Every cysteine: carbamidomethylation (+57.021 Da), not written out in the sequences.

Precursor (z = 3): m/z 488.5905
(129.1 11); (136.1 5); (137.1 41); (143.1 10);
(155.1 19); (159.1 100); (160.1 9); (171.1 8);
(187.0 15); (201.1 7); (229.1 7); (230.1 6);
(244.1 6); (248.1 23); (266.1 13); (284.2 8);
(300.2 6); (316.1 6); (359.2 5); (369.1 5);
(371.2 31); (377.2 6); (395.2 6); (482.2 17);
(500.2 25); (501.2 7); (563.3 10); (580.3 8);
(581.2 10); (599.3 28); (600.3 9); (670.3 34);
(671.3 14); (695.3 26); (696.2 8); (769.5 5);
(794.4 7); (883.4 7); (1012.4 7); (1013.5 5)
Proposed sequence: SVEK(+8)ENVAVESEK(+8), probability 99%
Modifications: a heavy SILAC label on K4 and a heavy SILAC label on K13; Elemental formula: C48[13C]12H102N12[15N]4O25; Theoretical neutral mass: 1462.7486 Da; Precursor mass error: +0.7 ppm; Share of listed intensity explained: 79%; Protein's organism: Homo sapiens
Explained peaks: y1 (155.1) | y2 (284.2) | y3 (371.2) | y4 (500.2) | y5 (599.3) | y5²⁺ (300.2) | y6 (670.3) | y7 (769.5) | y8 (883.4) | y9 (1012.4) | b2 (187.0) | b3 (316.1) | b5 (581.2) | b6 (695.3) | b7 (794.4) | y1-H2O (137.1) | y2-H2O (266.1) | y4-H2O (482.2) | b5-H2O (563.3) | a2 (159.1) | y4+i (501.2) | y5+i (600.3) | y6+i (671.3) | b6+i (696.2) | y9+i (1013.5)

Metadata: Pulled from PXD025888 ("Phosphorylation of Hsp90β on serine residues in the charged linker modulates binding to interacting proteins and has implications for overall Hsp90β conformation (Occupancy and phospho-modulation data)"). Derived from Homo sapiens. MS instrument: Orbitrap Fusion. Fragment tolerance: 0.5 m/z.